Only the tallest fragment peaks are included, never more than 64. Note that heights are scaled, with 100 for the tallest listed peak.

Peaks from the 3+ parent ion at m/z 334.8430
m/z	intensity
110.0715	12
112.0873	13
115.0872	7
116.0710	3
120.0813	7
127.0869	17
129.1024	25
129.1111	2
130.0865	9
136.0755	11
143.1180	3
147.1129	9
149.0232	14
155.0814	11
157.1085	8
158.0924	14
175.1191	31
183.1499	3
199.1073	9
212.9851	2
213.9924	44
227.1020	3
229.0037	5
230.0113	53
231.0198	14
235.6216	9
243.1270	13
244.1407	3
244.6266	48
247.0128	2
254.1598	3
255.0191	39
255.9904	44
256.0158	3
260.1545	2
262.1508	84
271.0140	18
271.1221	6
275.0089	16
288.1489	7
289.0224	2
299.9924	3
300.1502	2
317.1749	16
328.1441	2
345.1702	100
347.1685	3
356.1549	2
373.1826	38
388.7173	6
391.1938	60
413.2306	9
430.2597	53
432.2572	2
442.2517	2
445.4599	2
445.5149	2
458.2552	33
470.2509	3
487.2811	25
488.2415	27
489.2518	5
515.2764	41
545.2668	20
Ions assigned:
175.1191 → y1
262.1508 → y2
391.1938 → y3
488.2415 → y4
244.6266 → y4(2+)
545.2668 → y5
288.1489 → b2
345.1702 → b3
458.2552 → b4
515.2764 → b5
157.1085 → y1-H2O
158.0924 → y1-NH3
244.1407 → y2-H2O
373.1826 → y3-H2O
235.6216 → y4-H2O(2+)
271.1221 → b2-NH3
328.1441 → b3-NH3
129.1111 → a1
260.1545 → a2
317.1749 → a3
430.2597 → a4
487.2811 → a5
127.0869 → GP-CO internal
155.0814 → GP internal
199.1073 → PE-CO internal
227.1020 → PE internal
112.0873 → immonium R-NH3
Best candidate: RMGLGPESR, confident
Mods: none
Chemical formula: C40H71N15O13S
Calculated monoisotopic mass: 1001.5076 Da
Explained intensity: 63%
Backbone bonds with an ion: 7 of 8
From protein: Large ribosomal subunit protein bL17m (MRPL17, Q9NRX2)
Position in protein: 17-25
Species: Homo sapiens
Neutral mass: 1001.507 Da
Order taken from the database: R1-M2

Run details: The material is from Homo sapiens. The digestion used trypsin. Fragmentation was done with HCD.